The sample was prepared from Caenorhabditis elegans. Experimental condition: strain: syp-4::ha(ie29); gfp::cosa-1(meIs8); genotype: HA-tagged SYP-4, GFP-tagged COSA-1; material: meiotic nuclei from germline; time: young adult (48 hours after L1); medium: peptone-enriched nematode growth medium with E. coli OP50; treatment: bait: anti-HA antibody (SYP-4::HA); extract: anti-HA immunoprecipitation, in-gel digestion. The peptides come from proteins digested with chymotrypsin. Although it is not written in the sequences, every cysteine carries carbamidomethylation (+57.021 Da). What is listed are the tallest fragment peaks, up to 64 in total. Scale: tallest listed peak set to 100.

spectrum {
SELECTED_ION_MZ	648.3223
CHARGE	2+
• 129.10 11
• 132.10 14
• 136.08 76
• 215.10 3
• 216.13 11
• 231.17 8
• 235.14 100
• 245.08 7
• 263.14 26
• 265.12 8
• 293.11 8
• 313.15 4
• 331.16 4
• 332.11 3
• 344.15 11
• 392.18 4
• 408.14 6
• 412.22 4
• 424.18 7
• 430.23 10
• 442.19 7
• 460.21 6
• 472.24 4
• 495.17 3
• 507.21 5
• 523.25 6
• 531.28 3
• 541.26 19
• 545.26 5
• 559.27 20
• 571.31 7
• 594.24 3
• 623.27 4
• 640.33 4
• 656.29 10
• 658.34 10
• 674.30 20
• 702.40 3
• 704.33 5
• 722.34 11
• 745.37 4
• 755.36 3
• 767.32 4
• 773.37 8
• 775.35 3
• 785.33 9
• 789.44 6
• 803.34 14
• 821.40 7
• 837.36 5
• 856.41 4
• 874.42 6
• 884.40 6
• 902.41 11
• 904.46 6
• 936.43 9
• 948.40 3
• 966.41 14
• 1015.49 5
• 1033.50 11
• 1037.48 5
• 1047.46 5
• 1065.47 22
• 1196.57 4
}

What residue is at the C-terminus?
L/I, leucine or isoleucine.

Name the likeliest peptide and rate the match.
{"VYEDSKVDEVL": "confident, 99%"}

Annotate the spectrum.
y1 (132.10) | imm(Y) (136.08) | int(VD) (215.10) | int(SK) (216.13) | y2 (231.17) | a2 (235.14) | int(ED) (245.08) | b2 (263.14) | int(YE-CO) (265.12) | int(YE) (293.11) | int(DSK-H2O) (313.15) | int(DSK) (331.16) | int(EDS) (332.11) | int(VDE) (344.15) | b3 (392.18) | int(YED) (408.14) | int(DSKV) (430.23) | b8-NH3 2+ (460.21) | int(KVDE) (472.24) | int(YEDS) (495.17) | b4 (507.21) | b5 (594.24) | y6 (702.40) | b6-H2O (704.33) | b6 (722.34) | y7 (789.44) | b7 (821.40) | y8 (904.46) | b8 (936.43) | y9-H2O (1015.49) | y9 (1033.50) | a9 (1037.48) | b9-H2O (1047.46) | b9 (1065.47) | y10 (1196.57)